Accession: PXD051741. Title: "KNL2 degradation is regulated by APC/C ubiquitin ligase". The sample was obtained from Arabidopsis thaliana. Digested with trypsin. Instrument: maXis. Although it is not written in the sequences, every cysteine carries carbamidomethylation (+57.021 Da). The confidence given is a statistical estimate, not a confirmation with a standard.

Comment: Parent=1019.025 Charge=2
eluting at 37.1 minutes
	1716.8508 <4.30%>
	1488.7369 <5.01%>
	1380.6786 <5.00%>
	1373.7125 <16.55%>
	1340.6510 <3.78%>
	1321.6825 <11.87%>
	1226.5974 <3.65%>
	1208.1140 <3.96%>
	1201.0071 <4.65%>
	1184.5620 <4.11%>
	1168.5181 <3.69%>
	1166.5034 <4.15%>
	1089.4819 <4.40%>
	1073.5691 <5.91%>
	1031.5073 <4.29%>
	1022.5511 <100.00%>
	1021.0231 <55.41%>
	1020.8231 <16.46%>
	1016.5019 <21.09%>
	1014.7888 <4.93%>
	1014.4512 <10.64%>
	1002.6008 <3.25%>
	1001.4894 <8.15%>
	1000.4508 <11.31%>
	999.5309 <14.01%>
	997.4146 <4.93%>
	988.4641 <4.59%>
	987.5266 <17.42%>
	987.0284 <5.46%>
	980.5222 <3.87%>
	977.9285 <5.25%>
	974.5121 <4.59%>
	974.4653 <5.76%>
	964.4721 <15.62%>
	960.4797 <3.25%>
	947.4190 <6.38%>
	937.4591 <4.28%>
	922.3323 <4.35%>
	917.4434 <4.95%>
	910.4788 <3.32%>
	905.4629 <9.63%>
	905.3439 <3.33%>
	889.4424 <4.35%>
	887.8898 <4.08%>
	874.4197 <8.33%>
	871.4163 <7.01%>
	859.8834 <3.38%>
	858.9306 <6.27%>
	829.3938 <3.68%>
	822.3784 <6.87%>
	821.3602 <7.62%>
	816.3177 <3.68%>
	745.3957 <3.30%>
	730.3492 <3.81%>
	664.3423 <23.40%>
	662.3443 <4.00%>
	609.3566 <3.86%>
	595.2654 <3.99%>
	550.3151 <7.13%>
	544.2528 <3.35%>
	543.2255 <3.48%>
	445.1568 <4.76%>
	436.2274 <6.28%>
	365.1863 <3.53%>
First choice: NIHALDPQAIPTTAAM(ox)ASAK (90%)
Calculated monoisotopic mass: 2036.0361 Da | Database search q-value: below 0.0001 | Order taken from the database: N1-I2, P7-Q8, P11-K20
Fragment assignments:
b3: 365.19
b4: 436.23
b6: 664.34
b8: 889.44
y18++: 905.46
b19-NH3++: 937.46
b9: 960.48
y10: 964.47
p-CH4SO++: 987.03
b10: 1073.57
y14: 1373.71
y15: 1488.74